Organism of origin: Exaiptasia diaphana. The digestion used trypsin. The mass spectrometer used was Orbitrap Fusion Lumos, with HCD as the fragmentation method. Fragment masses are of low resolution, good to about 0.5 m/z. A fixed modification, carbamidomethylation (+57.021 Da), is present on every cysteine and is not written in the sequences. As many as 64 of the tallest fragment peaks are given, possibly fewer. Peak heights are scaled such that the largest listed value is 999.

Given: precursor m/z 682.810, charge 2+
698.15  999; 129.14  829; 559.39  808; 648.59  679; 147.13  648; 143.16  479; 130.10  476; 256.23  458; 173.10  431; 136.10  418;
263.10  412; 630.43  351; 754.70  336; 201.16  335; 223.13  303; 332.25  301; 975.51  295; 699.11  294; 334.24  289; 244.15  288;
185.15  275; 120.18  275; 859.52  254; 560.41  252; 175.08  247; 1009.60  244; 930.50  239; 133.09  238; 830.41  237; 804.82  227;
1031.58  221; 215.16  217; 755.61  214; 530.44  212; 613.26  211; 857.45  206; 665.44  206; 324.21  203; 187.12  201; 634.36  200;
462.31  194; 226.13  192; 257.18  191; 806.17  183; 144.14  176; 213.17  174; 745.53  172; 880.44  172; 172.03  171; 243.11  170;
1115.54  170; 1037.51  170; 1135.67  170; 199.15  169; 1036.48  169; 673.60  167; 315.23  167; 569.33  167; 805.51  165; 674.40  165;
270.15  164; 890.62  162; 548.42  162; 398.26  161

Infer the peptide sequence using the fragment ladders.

Precursor m/z 682.810, charge 2+, neutral mass 1363.605 Da.

Beginning at water plus a proton (19.018), read the y ions from the C-terminus:
y1 147.13: +128.11 = K/Q
y? 462.31: +315.18 = tentatively E + W, order unknown
y? 559.39: +97.08 = P
y? 630.43: +71.04 = A
y? 745.53: +115.10 = D
y? 859.52: +113.99 = N
y? 930.50: +70.98 = A
y? 1031.58: +101.08 = T
How far from the last y ion to MH+? 333.03 = tentatively F + W, or M(+15.99) + W, order unknown

From the N-terminus, the b series, with one proton (1.007) as its origin:
b2 263.10: +262.09 = tentatively D + F, or D + M(+15.99), or M + M, or V + Y, order unknown
b3 334.24: +71.14 = A

These steps get as far as <262.09>ATANDAP<315.18>(K/Q), leaving the gaps open.

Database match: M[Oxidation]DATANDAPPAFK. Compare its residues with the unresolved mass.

- M[Oxidation]D: calculated 262.062, observed 262.09
- PAF: calculated 315.158, observed 315.18
Calculated mass 1363.608 Da; observed 1363.605 Da.

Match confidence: 0.99
Ions assigned: 120.18 imm F, 129.14 y1-H2O, 147.13 y1, 263.10 b2, 334.24 b3, 462.31 y4, 559.39 y5, 560.41 y5 isotope, 630.43 y6, 745.53 y7, 859.52 y8, 930.50 y9, 1031.58 y10